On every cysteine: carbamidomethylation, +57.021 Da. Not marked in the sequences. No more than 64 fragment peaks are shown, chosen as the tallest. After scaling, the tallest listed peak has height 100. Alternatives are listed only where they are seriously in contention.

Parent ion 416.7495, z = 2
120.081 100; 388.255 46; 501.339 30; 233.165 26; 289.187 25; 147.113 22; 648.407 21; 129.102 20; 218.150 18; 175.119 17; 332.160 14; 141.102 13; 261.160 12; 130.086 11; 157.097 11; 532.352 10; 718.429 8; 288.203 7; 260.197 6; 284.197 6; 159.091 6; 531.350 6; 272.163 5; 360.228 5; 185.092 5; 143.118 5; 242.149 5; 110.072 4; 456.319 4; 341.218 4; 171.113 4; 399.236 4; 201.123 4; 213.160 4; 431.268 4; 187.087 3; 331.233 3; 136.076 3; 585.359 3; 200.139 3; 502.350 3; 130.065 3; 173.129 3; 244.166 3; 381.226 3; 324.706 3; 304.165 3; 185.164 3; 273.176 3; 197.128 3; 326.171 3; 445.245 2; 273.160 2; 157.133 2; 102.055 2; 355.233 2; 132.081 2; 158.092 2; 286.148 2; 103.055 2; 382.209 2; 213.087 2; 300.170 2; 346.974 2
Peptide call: [Formyl]-GVFIVAAK
Confidence in the match: strong
PTMs: formylation on the N-terminus
Matched intensity: 74%
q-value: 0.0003
Order taken from the database: G1-V2
Marked peaks:
m/z 120.081: Imm-F
m/z 129.102: y1-H2O
m/z 130.086: y1-NH3
m/z 143.118: int VA-CO
m/z 147.113: y1
m/z 157.097: a2
m/z 171.113: int VA
m/z 185.092: b2
m/z 185.164: int IV-CO
m/z 200.139: y2-H2O
m/z 201.123: y2-NH3
m/z 213.160: int IV
m/z 218.150: y2
m/z 233.165: int FI-CO
m/z 242.149: int VAA
m/z 261.160: int FI
m/z 272.163: y3-NH3
m/z 284.197: int IVA
m/z 289.187: y3
m/z 304.165: a3
m/z 324.706: y6^2+
m/z 332.160: b3
m/z 355.233: int IVAA
m/z 360.228: int VFI
m/z 388.255: y4
m/z 431.268: int FIVA
m/z 445.245: b4
m/z 501.339: y5
m/z 648.407: y6

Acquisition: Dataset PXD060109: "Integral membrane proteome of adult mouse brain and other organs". This one is from Mus musculus. Conditions of this sample: genotype: wild type; material: heart; extract: integral membrane fraction (carbonate-extracted); time: adult. The digestion used trypsin.